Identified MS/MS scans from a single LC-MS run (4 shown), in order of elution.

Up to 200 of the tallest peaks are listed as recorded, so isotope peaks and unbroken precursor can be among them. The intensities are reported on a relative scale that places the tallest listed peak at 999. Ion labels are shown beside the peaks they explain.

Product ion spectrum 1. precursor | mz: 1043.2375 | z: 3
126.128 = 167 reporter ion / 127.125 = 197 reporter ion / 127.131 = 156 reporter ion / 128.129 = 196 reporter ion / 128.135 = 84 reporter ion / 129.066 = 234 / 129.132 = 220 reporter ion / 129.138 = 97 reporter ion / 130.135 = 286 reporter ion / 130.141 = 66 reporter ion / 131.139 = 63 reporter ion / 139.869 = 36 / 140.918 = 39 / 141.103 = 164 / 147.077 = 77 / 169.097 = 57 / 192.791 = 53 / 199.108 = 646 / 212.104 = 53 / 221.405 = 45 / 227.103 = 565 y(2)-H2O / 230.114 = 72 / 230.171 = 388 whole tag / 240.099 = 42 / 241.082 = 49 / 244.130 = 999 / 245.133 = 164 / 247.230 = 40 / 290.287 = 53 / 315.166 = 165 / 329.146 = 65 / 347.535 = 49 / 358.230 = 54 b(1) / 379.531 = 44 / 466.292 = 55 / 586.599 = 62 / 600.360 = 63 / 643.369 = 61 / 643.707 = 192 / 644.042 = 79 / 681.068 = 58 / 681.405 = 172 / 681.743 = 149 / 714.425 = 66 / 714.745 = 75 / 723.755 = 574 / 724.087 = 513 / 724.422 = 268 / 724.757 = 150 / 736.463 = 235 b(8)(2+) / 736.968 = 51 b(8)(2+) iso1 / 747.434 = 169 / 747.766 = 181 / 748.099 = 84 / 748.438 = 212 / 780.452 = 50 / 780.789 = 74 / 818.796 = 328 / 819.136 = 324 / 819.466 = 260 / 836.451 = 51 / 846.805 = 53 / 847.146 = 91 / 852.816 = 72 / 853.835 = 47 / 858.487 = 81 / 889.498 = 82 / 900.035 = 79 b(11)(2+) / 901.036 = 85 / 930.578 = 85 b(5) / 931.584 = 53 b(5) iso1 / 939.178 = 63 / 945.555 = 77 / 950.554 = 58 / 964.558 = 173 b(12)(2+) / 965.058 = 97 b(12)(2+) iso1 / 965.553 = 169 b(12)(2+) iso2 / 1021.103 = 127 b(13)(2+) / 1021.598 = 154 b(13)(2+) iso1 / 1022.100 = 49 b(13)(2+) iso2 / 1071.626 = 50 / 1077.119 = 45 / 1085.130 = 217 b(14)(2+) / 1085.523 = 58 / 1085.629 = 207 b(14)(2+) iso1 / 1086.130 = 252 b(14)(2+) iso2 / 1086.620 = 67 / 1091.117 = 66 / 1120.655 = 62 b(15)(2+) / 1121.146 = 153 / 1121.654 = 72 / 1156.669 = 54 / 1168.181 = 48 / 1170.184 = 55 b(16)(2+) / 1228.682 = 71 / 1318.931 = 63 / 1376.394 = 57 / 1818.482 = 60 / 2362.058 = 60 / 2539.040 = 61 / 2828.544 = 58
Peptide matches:
* [TMT6plex]-QGASK[TMT6plex]PSK[TMT6plex]PTEEIQAVDTQEAPE: 0.85
Modified residues: a TMT 6/10/11-plex tag on the N-terminus, a TMT 6/10/11-plex tag on K5 and a TMT 6/10/11-plex tag on K8
Mass error: +8.1 ppm
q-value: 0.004
Species: Mus musculus
Precursor neutral mass: 3126.691 Da

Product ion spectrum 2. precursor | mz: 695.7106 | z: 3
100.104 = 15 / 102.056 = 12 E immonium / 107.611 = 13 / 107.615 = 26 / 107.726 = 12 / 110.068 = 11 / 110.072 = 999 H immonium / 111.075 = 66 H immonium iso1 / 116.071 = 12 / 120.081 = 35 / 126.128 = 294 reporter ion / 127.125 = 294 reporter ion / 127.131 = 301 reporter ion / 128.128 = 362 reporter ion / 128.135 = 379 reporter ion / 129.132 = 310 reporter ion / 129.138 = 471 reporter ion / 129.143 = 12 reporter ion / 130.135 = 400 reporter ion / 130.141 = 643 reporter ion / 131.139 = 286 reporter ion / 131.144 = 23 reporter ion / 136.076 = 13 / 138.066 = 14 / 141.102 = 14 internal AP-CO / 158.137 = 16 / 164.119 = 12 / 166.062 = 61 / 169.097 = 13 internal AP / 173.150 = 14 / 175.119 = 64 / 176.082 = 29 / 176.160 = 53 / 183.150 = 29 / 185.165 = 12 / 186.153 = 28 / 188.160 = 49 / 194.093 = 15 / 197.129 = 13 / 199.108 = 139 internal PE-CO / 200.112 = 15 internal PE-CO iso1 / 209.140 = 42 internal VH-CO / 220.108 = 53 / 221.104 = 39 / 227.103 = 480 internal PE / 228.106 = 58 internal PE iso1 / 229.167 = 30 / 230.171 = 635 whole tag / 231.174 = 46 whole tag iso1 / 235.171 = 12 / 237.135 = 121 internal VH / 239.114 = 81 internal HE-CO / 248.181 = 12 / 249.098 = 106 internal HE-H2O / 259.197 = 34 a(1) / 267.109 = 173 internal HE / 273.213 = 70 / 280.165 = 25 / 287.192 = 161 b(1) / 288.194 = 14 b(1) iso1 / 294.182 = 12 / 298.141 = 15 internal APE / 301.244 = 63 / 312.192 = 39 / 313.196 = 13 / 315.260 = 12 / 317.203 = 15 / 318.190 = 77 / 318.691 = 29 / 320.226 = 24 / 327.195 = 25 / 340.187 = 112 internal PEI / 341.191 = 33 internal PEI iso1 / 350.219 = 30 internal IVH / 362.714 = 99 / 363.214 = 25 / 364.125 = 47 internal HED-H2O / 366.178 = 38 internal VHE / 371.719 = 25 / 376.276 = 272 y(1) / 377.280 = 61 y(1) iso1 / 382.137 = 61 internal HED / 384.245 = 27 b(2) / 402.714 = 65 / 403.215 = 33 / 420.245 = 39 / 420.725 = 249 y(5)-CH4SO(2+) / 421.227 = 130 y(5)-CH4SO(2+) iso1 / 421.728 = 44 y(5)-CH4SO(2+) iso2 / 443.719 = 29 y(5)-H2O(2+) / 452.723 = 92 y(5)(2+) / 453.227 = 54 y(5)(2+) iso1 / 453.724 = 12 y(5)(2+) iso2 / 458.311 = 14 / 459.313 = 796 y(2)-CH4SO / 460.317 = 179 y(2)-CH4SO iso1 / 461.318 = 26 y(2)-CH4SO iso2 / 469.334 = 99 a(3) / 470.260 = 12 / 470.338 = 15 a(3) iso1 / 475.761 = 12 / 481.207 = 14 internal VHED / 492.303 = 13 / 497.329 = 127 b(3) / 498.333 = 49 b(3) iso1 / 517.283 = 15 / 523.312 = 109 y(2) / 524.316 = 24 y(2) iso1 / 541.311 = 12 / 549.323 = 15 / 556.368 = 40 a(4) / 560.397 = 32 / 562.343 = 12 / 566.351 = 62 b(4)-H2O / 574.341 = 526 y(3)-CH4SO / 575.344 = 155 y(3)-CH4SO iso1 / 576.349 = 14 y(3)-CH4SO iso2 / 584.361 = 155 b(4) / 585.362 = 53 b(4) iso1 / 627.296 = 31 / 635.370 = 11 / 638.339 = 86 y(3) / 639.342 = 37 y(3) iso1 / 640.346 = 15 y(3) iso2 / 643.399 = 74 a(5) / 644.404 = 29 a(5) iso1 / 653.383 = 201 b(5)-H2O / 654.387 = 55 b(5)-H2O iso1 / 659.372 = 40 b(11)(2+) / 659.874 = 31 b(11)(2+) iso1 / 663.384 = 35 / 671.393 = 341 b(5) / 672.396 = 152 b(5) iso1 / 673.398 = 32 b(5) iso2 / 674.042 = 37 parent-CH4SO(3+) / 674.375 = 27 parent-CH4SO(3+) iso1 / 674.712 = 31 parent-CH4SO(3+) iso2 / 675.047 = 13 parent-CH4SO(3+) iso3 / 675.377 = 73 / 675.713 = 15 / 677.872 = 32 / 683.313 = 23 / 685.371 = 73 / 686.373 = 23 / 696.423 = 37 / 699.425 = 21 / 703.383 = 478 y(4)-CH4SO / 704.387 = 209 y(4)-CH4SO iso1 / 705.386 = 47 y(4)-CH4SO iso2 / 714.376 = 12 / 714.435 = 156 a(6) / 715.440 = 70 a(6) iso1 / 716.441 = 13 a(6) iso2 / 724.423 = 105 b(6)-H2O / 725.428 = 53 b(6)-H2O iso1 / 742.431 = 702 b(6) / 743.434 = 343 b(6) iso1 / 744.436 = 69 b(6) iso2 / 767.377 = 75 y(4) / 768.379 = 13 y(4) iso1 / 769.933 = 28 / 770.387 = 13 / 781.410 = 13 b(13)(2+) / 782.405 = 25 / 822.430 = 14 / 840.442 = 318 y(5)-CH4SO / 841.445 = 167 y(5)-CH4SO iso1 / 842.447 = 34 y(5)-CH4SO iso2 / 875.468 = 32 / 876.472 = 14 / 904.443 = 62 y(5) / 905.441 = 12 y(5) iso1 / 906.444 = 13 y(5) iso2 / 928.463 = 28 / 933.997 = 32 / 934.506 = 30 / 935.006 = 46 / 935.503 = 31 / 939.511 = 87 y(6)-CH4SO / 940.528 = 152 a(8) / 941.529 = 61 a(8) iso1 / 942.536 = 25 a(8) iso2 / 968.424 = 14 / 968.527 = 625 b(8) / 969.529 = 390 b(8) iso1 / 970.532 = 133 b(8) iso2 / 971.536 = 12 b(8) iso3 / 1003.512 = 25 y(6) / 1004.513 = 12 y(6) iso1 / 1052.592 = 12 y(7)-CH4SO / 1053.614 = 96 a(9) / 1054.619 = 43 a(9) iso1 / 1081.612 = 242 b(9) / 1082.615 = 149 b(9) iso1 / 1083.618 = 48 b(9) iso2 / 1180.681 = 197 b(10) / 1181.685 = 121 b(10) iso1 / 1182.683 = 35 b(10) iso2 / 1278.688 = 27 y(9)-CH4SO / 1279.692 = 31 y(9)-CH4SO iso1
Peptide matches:
* [TMT6plex]-GPLSSAPEIVHEDM[Oxidation]K[TMT6plex] isolated at M+1: 0.99
Modified residues: a TMT 6/10/11-plex tag on the N-terminus, oxidation on M14 and a TMT 6/10/11-plex tag on K15
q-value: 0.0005
Species: Mus musculus
Precursor neutral mass: 2084.110 Da (M+1 peak)

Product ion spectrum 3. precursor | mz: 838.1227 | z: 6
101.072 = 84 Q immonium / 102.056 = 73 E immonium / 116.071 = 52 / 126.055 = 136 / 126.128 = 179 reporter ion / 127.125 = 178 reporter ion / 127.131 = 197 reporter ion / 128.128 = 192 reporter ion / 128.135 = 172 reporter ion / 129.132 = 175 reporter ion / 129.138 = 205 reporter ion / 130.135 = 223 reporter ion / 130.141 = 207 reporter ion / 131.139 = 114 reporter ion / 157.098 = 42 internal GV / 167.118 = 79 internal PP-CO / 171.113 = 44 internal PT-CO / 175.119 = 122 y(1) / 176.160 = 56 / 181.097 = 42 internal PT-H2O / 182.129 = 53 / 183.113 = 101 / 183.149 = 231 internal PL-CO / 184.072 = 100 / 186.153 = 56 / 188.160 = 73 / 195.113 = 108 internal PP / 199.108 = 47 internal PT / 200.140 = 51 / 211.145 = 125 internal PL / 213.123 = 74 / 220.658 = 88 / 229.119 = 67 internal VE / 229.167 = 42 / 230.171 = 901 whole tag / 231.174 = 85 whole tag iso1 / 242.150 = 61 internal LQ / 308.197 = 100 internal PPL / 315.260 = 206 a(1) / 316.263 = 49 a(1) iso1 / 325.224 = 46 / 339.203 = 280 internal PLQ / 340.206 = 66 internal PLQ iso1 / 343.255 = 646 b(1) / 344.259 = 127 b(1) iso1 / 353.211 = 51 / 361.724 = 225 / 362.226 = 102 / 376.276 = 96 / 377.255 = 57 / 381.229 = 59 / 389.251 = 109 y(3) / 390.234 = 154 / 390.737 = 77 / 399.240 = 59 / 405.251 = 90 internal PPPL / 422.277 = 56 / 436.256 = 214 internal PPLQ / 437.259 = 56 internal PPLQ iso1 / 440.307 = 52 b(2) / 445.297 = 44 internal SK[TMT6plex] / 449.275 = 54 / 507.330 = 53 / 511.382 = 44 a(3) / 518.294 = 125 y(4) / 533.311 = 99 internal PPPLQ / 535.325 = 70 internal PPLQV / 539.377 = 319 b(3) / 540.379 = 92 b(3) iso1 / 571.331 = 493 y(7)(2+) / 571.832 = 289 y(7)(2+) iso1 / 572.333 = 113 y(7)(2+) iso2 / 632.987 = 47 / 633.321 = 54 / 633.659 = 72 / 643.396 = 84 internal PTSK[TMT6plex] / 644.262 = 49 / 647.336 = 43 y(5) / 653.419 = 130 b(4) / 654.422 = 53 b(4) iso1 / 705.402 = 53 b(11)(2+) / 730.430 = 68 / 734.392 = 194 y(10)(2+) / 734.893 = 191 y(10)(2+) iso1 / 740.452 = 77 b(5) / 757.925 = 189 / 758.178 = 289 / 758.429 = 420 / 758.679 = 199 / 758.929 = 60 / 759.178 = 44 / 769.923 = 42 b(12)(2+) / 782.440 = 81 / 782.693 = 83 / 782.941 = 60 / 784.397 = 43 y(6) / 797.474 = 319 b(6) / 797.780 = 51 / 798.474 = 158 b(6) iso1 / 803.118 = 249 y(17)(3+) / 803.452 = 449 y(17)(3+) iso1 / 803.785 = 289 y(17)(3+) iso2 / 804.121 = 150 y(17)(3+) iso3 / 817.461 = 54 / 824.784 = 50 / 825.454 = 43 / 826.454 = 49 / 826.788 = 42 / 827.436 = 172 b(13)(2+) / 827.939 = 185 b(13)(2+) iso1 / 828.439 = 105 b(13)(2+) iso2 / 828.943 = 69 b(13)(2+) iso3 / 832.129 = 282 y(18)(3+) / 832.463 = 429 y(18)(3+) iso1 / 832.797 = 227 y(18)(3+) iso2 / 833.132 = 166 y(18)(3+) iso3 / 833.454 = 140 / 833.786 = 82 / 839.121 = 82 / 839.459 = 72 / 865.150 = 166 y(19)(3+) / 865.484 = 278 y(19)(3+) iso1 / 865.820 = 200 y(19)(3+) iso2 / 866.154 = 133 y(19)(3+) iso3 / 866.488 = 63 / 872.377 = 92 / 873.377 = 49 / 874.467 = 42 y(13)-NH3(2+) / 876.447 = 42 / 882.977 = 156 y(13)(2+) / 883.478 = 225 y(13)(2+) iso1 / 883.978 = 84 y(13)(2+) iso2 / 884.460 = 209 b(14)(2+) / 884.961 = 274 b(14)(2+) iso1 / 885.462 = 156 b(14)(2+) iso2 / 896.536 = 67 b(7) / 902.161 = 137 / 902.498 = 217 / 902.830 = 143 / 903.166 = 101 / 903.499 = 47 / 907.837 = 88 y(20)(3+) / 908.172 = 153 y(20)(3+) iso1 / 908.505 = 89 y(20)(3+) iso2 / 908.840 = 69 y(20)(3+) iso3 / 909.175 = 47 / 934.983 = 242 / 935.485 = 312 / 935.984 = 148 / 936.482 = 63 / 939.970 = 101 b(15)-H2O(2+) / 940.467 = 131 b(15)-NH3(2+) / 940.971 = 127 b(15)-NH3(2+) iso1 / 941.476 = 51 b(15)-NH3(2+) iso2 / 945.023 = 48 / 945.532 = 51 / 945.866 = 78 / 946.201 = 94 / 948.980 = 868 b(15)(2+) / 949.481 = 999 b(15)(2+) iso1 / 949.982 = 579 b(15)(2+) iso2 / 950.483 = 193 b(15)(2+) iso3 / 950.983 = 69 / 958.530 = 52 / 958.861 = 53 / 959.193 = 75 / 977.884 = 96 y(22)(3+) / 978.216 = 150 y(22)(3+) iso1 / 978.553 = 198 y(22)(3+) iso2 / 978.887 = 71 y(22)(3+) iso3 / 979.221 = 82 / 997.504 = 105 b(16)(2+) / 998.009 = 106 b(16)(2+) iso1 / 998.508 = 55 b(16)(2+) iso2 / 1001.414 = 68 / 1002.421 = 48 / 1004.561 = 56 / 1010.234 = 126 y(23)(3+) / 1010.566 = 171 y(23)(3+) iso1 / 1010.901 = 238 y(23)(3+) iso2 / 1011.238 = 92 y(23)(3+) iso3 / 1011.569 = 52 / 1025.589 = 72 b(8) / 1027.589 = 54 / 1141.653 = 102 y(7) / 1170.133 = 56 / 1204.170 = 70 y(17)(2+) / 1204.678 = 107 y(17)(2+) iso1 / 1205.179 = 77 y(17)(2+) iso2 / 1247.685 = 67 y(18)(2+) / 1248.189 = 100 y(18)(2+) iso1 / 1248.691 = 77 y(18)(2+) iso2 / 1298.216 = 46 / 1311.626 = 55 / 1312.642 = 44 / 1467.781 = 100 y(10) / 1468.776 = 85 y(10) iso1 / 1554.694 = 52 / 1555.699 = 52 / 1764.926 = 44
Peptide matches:
* [TMT6plex]-LPVNSGVEVEREDNEPPPLQVSPTSK[TMT6plex]PTVPNDK[TMT6plex]HEEITR isolated at M+2: 0.98
Modified residues: a TMT 6/10/11-plex tag on the N-terminus, a TMT 6/10/11-plex tag on K26 and a TMT 6/10/11-plex tag on K33
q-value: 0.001
Species: Mus musculus
Precursor neutral mass: 5022.693 Da (M+2 peak)

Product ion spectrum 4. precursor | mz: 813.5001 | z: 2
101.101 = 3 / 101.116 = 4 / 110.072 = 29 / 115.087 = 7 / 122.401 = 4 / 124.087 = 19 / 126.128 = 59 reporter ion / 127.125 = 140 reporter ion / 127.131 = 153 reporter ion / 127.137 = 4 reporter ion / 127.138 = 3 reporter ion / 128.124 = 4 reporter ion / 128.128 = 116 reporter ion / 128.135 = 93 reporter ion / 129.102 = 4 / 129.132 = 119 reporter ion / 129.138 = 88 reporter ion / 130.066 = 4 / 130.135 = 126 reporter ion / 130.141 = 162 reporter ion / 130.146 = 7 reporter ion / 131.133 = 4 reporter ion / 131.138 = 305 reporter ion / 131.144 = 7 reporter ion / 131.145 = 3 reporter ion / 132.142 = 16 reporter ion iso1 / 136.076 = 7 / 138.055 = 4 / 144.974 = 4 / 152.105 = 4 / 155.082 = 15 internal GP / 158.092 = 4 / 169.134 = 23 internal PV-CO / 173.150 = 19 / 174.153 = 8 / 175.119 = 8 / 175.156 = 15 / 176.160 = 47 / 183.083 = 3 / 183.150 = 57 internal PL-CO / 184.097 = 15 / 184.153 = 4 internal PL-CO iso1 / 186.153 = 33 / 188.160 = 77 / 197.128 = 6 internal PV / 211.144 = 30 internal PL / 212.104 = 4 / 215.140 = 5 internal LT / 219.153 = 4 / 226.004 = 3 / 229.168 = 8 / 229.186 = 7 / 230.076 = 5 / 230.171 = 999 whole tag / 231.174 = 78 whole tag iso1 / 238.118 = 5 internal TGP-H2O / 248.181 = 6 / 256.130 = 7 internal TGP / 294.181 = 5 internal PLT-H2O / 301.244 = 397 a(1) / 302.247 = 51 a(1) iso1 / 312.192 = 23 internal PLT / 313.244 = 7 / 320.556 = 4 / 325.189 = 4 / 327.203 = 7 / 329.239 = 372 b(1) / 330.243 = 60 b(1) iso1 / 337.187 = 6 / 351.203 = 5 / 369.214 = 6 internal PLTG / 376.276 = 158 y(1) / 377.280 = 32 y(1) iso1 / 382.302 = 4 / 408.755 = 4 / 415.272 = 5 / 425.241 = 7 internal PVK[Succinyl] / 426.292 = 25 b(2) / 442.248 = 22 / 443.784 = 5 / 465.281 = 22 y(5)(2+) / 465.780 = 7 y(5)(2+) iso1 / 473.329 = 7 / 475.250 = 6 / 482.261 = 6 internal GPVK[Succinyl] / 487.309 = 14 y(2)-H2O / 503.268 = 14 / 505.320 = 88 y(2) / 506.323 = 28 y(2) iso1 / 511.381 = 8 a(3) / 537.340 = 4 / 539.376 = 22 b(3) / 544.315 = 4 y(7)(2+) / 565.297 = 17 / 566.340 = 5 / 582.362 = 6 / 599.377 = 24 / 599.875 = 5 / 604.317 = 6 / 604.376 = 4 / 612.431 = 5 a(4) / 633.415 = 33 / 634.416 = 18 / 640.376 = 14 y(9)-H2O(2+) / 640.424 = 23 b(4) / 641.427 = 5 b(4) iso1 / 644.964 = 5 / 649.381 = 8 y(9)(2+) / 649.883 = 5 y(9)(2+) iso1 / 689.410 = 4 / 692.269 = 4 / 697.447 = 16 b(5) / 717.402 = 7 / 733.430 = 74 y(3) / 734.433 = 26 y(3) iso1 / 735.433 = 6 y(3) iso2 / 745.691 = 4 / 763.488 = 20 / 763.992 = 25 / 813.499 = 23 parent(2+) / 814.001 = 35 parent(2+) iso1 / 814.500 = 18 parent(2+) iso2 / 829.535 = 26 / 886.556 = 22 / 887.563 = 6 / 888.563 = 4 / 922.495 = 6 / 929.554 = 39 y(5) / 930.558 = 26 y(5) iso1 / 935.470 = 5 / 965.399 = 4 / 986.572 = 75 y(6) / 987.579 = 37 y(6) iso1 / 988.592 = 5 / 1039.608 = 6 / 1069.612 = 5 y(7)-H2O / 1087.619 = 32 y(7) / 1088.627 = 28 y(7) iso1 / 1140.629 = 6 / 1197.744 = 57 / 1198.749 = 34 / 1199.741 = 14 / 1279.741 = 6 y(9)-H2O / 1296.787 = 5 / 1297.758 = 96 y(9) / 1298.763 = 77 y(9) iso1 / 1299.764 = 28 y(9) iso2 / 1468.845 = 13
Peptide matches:
* [TMT6plex]-VPLTGPVK[Succinyl]EK[TMT6plex]: 0.90
Modified residues: a TMT 6/10/11-plex tag on the N-terminus, succinylation on K8 and a TMT 6/10/11-plex tag on K10
Mass error: +3.1 ppm
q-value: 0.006
Species: Mus musculus
Precursor neutral mass: 1624.986 Da

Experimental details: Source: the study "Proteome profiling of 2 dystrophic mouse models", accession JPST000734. The sample analysed here came from Mus musculus. Digested with trypsin. Which instrument and fragmentation? Q Exactive and HCD.